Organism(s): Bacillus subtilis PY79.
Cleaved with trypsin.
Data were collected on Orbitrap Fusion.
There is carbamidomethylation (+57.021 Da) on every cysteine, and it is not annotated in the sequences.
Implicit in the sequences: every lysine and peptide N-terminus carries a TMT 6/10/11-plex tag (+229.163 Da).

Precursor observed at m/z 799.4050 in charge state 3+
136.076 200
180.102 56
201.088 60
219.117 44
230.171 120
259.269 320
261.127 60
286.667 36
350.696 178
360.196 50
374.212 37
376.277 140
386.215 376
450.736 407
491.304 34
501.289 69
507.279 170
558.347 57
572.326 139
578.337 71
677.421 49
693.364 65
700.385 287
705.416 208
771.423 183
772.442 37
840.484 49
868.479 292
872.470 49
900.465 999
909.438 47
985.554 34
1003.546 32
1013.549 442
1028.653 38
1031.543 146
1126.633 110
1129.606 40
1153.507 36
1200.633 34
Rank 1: ALSGFYYVLDESEDSDK
Posterior probability: 0.99
Could also be: none
Mods: only the fixed ones | Molecular formula: C102[13C]8H164N20[15N]2O37 | Monoisotopic mass: 2395.1837 Da | Precursor mass error: +4.0 ppm | Matched intensity: 27% | Source protein: Small ribosomal subunit biogenesis GTPase RsgA (rsgA, O34530) | Protein positions: 9-25 | Protein's organism: Bacillus subtilis | Residues the ladder does not order: A1-G4, V8-L9, D10-E11, S12-E13
Matched peaks:
868.48,b6
705.42,b5
136.08,imm(Y)
1031.54,b7
376.28,y1
230.17,whole tag
578.34,y3
693.36,y4
558.35,b4
840.48,a6
677.42,a5
909.44,y6
1153.51,y8
491.30,y2
1003.55,a7